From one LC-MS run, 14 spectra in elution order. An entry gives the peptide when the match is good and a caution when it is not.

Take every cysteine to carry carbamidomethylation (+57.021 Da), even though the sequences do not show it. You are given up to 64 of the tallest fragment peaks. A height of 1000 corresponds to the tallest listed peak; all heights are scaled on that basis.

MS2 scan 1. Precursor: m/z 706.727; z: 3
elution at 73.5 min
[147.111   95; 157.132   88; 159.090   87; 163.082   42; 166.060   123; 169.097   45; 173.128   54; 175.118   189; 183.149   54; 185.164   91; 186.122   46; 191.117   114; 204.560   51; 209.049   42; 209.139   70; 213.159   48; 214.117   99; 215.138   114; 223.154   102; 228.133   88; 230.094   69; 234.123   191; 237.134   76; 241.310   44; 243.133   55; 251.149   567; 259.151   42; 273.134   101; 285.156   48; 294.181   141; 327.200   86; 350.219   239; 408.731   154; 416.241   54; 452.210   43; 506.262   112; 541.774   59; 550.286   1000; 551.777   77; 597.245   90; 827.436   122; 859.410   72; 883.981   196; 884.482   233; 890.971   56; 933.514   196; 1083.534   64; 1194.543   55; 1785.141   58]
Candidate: LHVLNVLLDPADRSPGMIR picked at isotope +2
Conf.: 0.90
Lower-ranked matches: none
What each peak is: y1 at 175.118; y7^2 at 408.731; y10^2 at 550.286; y15^2 at 827.436; y16^2 at 883.981; y17^2 at 933.514; b2 at 251.149; b3 at 350.219; y10-NH3^2 at 541.774; a2 at 223.154; int PA at 169.097; int VL-CO at 185.164; int NV-CO at 186.122; int HV-CO at 209.139; int VL at 213.159; int NV at 214.117; int LN at 228.133; int HV at 237.134; int VLN at 327.200; y16^2 M+1 at 884.482

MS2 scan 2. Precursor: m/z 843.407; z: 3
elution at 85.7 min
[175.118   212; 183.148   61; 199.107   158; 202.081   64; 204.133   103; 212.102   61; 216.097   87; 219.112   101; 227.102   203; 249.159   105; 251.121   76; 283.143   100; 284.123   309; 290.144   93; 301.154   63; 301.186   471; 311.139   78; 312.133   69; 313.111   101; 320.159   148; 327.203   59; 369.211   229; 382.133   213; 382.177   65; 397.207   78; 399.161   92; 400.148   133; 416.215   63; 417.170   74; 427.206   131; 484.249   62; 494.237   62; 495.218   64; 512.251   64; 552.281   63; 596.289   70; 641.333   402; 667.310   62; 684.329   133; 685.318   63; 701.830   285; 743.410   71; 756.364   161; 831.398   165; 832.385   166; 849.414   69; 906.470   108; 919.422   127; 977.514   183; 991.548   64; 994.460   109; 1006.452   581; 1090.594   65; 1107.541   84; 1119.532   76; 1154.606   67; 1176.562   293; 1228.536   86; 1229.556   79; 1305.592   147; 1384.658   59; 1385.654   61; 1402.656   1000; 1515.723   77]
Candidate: QSNSITAFYLPEGISYDTLHDR picked at isotope +1
Conf.: 0.99
Lower-ranked matches: none
What each peak is: y1 at 175.118; y2 at 290.144; y3 at 427.206; y5 at 641.333; y6 at 756.364; y7 at 919.422; y8 at 1006.452; y9 at 1119.532; y10 at 1176.562; y11 at 1305.592; y12 at 1402.656; y12^2 at 701.830; y13 at 1515.723; b2 at 216.097; b4 at 417.170; b8 at 849.414; y8-NH3^2 at 495.218; y12-H2O at 1384.658; b3-H2O at 312.133; b3-NH3 at 313.111; b4-H2O at 399.161; b4-NH3 at 400.148; b5-H2O at 512.251; b7-H2O at 684.329; b7-NH3 at 685.318; b8-H2O at 831.398; b8-NH3 at 832.385; b9-H2O at 994.460; b10-H2O at 1107.541; int PE-CO at 199.107; int SN at 202.081; int AF at 219.112; int PE at 227.102; int FY-CO at 283.143; int PEG at 284.123; int FY at 311.139; int TAF at 320.159; int AFY at 382.177; int LPEG at 397.207; int NSIT at 416.215; y12-H2O M+1 at 1385.654

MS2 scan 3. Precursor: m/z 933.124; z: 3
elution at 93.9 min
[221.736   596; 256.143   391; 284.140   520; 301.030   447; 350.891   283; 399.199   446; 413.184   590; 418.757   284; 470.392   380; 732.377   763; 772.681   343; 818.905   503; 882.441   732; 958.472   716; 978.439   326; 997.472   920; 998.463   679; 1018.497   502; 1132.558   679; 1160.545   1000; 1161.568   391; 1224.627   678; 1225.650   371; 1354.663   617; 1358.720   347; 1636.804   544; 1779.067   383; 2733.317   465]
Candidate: RPFTVMPEMAPWEVKDYALSWSR picked at isotope +1
Conf.: 0.90
Lower-ranked matches: none
What each peak is: y7 at 882.441; y8 at 997.472; y10 at 1224.627; y13 at 1636.804; y13^2 at 818.905; b6 at 732.377; b8 at 958.472; b10 at 1160.545; a10 at 1132.558

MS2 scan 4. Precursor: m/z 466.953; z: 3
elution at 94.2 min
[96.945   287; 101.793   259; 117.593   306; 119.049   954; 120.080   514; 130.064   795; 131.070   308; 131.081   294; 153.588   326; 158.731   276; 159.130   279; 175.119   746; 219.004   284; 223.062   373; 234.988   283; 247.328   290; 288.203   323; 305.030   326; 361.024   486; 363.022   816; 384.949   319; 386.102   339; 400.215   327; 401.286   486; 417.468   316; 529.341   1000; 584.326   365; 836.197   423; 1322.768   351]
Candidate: SALQVSGLIQLLR picked at isotope +1
Conf.: 0.90
Lower-ranked matches: none
What each peak is: y1 at 175.119; y2 at 288.203; y3 at 401.286; y4 at 529.341; b4 at 400.215; a2 at 131.081

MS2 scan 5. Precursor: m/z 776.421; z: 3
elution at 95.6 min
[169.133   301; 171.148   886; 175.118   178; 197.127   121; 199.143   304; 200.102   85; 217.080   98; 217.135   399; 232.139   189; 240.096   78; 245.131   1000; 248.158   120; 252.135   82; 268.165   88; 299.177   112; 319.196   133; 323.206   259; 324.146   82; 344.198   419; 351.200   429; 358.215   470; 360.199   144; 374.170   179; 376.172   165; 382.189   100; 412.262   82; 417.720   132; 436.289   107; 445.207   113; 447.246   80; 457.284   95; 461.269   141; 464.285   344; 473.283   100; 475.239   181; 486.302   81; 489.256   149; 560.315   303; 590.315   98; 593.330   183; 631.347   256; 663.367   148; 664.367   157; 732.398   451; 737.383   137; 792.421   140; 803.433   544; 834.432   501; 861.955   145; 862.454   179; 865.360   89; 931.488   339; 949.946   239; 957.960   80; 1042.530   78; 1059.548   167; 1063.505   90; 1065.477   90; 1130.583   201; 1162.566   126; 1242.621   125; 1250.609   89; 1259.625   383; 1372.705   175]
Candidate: LMIM(+15.99)VPGPVIEAQQATASLQGR picked at isotope +1
Conf.: 0.70
Lower-ranked matches: LMIMVP(+15.99)GPVIEAQQATASLQGR picked at isotope +1, 0.20; another sequence or form, 0.10
What each peak is (top candidate): y1 at 175.118; y2 at 232.139; y3 at 360.199; y4 at 473.283; y5 at 560.315; y6 at 631.347; y7 at 732.398; y8 at 803.433; y9 at 931.488; y10 at 1059.548; y11 at 1130.583; y12 at 1259.625; y13 at 1372.705; y17^2 at 861.955; b2 at 245.131; b3 at 358.215; y10-NH3 at 1042.530; a2 at 217.135; int VP-CO at 169.133; int VP at 197.127; int AQ at 200.102; int PGP at 252.135; int VPGP at 351.200; int PGPVI at 464.285; int PGPVIE at 593.330; y17^2 M+1 at 862.454

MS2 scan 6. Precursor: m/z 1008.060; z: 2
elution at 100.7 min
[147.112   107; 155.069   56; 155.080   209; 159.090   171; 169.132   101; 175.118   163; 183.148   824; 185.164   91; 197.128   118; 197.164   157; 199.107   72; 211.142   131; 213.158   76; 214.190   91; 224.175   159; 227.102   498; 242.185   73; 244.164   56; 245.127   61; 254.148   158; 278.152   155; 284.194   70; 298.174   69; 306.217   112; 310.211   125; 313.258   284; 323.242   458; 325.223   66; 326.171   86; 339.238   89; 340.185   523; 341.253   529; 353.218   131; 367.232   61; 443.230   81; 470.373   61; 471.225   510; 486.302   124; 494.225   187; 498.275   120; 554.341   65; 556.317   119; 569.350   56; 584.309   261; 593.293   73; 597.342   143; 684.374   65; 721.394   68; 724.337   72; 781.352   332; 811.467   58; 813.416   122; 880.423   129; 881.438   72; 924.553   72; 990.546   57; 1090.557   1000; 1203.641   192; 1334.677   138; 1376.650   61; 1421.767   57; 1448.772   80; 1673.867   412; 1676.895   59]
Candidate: KIVPEIMIPLVGMVSEMK picked at isotope +1
Conf.: 0.99
Lower-ranked matches: none
What each peak is: y1 at 147.112; y2 at 278.152; y4 at 494.225; y5 at 593.293; y6 at 724.337; y7 at 781.352; y8 at 880.423; y10 at 1090.557; y11 at 1203.641; y12 at 1334.677; y15 at 1673.867; b2 at 242.185; b3 at 341.253; b7 at 811.467; b8 at 924.553; b2-H2O at 224.175; b3-H2O at 323.242; a2 at 214.190; a3 at 313.258; int VP-CO at 169.132; int IP-CO at 183.148; int IV-CO at 185.164; int VP at 197.128; int PE-CO at 199.107; int IP at 211.142; int IV at 213.158; int PE at 227.102; int IVP at 310.211; int VPE at 326.171; int PEI at 340.185; int PLVG at 367.232; int PEIM at 471.225; int PLVGM at 498.275; int PEIMI at 584.309; int PLVGMV at 597.342

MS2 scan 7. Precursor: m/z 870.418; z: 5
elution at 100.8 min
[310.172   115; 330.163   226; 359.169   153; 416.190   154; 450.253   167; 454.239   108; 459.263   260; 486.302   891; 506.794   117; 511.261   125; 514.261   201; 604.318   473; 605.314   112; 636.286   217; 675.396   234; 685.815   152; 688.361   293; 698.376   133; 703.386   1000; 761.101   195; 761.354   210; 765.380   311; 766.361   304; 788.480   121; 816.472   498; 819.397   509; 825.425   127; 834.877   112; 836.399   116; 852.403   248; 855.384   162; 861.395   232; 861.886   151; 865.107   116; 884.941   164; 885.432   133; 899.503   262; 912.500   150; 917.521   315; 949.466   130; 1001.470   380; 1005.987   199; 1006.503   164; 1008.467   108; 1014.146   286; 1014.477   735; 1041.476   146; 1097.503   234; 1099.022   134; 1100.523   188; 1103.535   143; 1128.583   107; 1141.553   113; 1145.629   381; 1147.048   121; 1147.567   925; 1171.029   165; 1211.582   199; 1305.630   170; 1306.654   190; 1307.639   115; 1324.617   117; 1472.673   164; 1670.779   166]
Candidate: RVFSNVITLDCPPYETLFGN(+0.98)DHVFAQSHVMGDIAGFYK picked at isotope +2
Conf.: 0.85
Lower-ranked matches: another sequence or form, 0.15
What each peak is: y2 at 310.172; y4 at 514.261; y6 at 698.376; y9 at 1001.470; y10 at 1100.523; y12 at 1324.617; y15 at 1670.779; y16^2 at 885.432; y20^2 at 1097.503; y21^2 at 1171.029; y23^3 at 852.403; y26^2 at 1472.673; y27^3 at 1014.477; b5 at 604.318; b6 at 703.386; b7 at 816.472; b8 at 917.521; b8^2 at 459.263; b10 at 1145.629; b11 at 1305.630; b8-H2O at 899.503; b8-H2O^2 at 450.253; b9-H2O^2 at 506.794; b10-NH3 at 1128.583; b21-H2O^2 at 1211.582; int TLD at 330.163

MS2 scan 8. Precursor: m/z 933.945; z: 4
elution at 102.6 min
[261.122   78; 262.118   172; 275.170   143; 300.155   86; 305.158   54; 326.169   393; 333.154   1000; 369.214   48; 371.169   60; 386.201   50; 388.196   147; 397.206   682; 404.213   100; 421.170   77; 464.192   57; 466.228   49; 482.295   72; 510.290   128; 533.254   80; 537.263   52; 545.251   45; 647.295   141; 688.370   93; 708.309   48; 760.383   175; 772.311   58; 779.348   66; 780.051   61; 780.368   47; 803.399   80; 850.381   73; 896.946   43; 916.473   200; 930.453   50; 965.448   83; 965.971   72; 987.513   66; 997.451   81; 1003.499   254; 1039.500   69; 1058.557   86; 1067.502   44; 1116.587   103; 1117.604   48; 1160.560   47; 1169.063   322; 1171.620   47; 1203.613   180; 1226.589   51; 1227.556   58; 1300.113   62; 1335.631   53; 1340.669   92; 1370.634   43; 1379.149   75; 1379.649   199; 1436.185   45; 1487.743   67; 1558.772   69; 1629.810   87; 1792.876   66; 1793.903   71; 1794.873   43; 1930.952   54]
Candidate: AFNMPVEAISAFDPYFHYAAFHSISGVLNEEAGK picked at isotope +3
Conf.: 0.99
Lower-ranked matches: none
What each peak is: y3 at 275.170; y4 at 404.213; y5 at 533.254; y6 at 647.295; y7 at 760.383; y9 at 916.473; y10 at 1003.499; y11 at 1116.587; y12 at 1203.613; y13 at 1340.669; y14 at 1487.743; y15 at 1558.772; y16 at 1629.810; y17 at 1792.876; y17^2 at 896.946; y21^2 at 1169.063; y22^2 at 1226.589; y23^2 at 1300.113; y24^2 at 1335.631; y25^2 at 1379.149; b3 at 333.154; b4 at 464.192; y4-H2O at 386.201; y21-NH3^2 at 1160.560; y25-NH3^2 at 1370.634; a3 at 305.158; int PY at 261.122; int FN at 262.118; int VEA at 300.155; int PVE at 326.169; int PVEA at 397.206; int SAFD at 421.170; int PVEAI at 510.290; int PYFH at 545.251; int PYFHY at 708.309; int PYFHYA at 779.348; y25^2 M+1 at 1379.649

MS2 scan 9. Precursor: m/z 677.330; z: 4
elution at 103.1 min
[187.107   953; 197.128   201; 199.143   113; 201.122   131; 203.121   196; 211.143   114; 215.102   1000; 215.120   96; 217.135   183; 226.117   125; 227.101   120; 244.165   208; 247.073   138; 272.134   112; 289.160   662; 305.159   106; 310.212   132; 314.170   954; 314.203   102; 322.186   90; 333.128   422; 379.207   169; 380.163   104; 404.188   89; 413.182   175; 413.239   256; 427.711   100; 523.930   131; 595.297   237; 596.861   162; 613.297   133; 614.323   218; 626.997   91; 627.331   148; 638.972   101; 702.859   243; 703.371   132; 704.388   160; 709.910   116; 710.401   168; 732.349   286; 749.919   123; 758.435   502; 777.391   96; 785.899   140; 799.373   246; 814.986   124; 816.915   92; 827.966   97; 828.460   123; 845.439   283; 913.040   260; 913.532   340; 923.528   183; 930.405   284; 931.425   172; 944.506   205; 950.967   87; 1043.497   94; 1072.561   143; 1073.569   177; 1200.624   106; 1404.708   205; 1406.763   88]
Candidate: DVVVMAGDGGTADIGFQQVLHSWFR picked at isotope +1
Conf.: 0.99
Lower-ranked matches: none
What each peak is: y2 at 322.186; y4 at 595.297; y5 at 732.349; y6 at 845.439; y7 at 944.506; y8 at 1072.561; y9 at 1200.624; y11 at 1404.708; y11^2 at 702.859; y13^2 at 816.915; b2 at 215.102; b3 at 314.170; b4 at 413.239; y2-NH3 at 305.159; y17-H2O^2 at 950.967; a2 at 187.107; int FQQ at 404.188; y8 M+1 at 1073.569

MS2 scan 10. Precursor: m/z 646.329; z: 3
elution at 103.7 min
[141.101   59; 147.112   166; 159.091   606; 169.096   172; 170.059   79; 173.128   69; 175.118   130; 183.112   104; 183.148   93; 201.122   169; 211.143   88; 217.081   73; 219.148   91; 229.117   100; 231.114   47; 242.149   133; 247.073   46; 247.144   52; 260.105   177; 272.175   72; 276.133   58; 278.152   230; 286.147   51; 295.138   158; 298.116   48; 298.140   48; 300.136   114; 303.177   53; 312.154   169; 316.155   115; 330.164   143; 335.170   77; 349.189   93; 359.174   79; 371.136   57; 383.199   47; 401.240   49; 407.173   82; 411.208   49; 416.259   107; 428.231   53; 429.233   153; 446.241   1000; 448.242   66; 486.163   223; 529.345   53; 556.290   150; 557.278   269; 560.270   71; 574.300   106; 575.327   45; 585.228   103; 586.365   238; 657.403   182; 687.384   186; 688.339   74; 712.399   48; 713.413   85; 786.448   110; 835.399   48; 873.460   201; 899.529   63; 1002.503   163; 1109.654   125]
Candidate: LSEVMQFVEWLQPAMK picked at isotope +1
Conf.: 0.99
Lower-ranked matches: none
What each peak is: y1 at 147.112; y2 at 278.152; y3 at 349.189; y4 at 446.241; y5 at 574.300; y6 at 687.384; y7 at 873.460; y8 at 1002.503; b2 at 201.122; b3 at 330.164; b4 at 429.233; b5 at 560.270; b7 at 835.399; y4-H2O at 428.231; y5-NH3 at 557.278; b2-H2O at 183.112; b3-H2O at 312.154; a2 at 173.128; a4 at 401.240; int PA-CO at 141.101; int PA at 169.096; int SE at 217.081; int FV-CO at 219.148; int EV at 229.117; int VM at 231.114; int LQ at 242.149; int FV at 247.144; int MQ at 260.105; int QF at 276.133; int PAM at 300.136; int VMQ at 359.174; int MQF at 407.173; imm W at 159.091

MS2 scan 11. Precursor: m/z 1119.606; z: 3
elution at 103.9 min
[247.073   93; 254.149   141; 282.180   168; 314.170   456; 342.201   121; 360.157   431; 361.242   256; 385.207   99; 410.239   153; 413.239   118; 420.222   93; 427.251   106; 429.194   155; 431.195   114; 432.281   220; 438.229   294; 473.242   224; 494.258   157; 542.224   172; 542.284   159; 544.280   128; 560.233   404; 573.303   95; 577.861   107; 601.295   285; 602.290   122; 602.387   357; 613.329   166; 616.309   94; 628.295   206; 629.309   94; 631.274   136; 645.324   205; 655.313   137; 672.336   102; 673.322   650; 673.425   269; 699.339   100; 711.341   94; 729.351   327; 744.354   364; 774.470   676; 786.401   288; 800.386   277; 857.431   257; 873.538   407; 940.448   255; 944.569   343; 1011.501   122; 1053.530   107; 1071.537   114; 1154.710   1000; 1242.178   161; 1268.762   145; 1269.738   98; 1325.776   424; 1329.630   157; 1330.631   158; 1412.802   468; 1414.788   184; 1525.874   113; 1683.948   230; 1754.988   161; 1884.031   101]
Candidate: AEIMDLIAP(+15.99)SGPVYQAGTLSGNPLAVTAGLATLK picked at isotope +1
Conf.: 0.45
Lower-ranked matches: AEIMDLIAPSGP(+15.99)VYQAGTLSGNPLAVTAGLATLK picked at isotope +1, 0.45
What each peak is (top candidate): y3 at 361.242; y4 at 432.281; y6 at 602.387; y7 at 673.425; y8 at 774.470; y9 at 873.538; y10 at 944.569; y12 at 1154.710; y12^2 at 577.861; y13 at 1268.762; y14 at 1325.776; y15 at 1412.802; y16 at 1525.874; y18 at 1683.948; y19 at 1754.988; b3 at 314.170; b5 at 560.233; b6 at 673.322; b7 at 786.401; b8 at 857.431; b5-H2O at 542.224; b6-H2O at 655.313; a6 at 645.324; int MD at 247.073; int GPV at 254.149; int PLA at 282.180; int DLI at 342.201; int IMD at 360.157; int IAP(+15.99)S at 385.207; int DLIA at 413.239; int IMDL at 473.242; int PVYQAG at 616.309

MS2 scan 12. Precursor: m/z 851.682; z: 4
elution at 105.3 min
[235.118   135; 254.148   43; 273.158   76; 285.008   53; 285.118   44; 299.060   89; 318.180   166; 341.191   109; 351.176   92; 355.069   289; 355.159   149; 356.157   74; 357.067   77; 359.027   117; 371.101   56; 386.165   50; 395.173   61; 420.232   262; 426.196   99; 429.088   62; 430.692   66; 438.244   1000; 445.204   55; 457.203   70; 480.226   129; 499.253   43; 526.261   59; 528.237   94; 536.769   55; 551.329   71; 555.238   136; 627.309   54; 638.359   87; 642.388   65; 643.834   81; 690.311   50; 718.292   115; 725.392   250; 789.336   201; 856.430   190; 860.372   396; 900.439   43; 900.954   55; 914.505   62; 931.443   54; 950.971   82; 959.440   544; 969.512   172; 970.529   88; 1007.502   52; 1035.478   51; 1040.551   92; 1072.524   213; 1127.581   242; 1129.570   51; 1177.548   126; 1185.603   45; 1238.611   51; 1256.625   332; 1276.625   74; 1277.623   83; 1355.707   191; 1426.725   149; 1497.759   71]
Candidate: AFVPGAEAEYAAVLITGSGTAAVESALMSSIPHGK picked at isotope +1
Conf.: 0.99
Lower-ranked matches: none
What each peak is: y3 at 341.191; y4 at 438.244; y5 at 551.329; y6 at 638.359; y7 at 725.392; y8 at 856.430; y9 at 969.512; y10 at 1040.551; y11 at 1127.581; y12 at 1256.625; y13 at 1355.707; y14 at 1426.725; y15 at 1497.759; y19^2 at 900.439; y20^2 at 950.971; y21^2 at 1007.502; b3 at 318.180; b10 at 1035.478; b12 at 1177.548; b13 at 1276.625; y4-H2O at 420.232; y12-H2O at 1238.611; int PH at 235.118; int VPG at 254.148; int PGAE at 355.159; int PGAEA at 426.196; int PGAEAE at 555.238; b13 M+1 at 1277.623

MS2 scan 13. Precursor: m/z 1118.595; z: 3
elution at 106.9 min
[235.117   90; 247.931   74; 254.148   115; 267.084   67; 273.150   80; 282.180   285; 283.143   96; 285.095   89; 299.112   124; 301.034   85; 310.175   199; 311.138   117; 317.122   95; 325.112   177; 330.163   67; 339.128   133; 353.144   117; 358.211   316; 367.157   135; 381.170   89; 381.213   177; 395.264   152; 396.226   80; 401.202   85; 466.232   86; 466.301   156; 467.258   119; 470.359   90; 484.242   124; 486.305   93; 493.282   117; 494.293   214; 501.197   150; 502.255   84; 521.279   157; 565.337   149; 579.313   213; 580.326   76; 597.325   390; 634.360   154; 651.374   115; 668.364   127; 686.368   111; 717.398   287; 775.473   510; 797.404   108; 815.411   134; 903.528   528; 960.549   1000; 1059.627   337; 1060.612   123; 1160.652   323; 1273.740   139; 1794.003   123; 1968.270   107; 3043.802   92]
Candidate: ATVETIAESTTDGVIAPLFYLTVGGAPLALAYK picked at isotope +1
Conf.: 0.90
Lower-ranked matches: none
What each peak is: y2 at 310.175; y3 at 381.213; y4 at 494.293; y5 at 565.337; y7 at 775.473; y9 at 903.528; y10 at 960.549; y11 at 1059.627; y12 at 1160.652; y13 at 1273.740; y17 at 1794.003; b4 at 401.202; b5 at 502.255; b7 at 686.368; b8 at 815.411; b3-H2O at 254.148; b5-H2O at 484.242; b6-H2O at 597.325; b7-H2O at 668.364; b8-H2O at 797.404; int IAP at 282.180; int FY-CO at 283.143; int FY at 311.138; int TVE at 330.163; int PLF at 358.211; int IAPL at 395.264; int PLALA at 466.301; int PLFYL at 634.360

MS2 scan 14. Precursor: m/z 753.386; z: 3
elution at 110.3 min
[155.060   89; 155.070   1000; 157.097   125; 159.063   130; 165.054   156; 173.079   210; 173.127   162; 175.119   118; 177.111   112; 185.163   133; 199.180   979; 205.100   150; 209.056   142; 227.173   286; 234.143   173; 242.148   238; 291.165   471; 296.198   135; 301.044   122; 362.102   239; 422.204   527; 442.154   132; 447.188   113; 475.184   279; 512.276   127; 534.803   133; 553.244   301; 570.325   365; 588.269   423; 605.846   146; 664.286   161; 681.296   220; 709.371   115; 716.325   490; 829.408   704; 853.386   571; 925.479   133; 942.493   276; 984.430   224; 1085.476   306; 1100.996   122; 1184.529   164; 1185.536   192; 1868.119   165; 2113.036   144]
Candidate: LIDDMLQLIVTM(+15.99)TAQMMGSK picked at isotope +3
Conf.: 0.80
Lower-ranked matches: LIDDM(+15.99)LQLIVTMTAQMMGSK picked at isotope +3, 0.05
What each peak is (top candidate): y2 at 234.143; y3 at 291.165; y4 at 422.204; y5 at 553.244; y6 at 681.296; y8 at 853.386; b2 at 227.173; b5 at 588.269; b7 at 829.408; b8 at 942.493; a2 at 199.180; int LQ at 242.148; int DDM at 362.102; int IDDM at 475.184

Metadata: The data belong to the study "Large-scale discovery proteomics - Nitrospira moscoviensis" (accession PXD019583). The sample material stems from Nitrospira moscoviensis. Conditions of this sample: run type: fraction series; strain: M-1; genome: NZ_CP011801.1; material: cells; medium: NOB mineral salts medium with nitrite; setting: membrane bioreactor, steady state; extract: soluble protein fraction, high pH reversed-phase fractionated; fraction: high pH fraction 8. For digestion, trypsin was used. The instrument used was Q Exactive.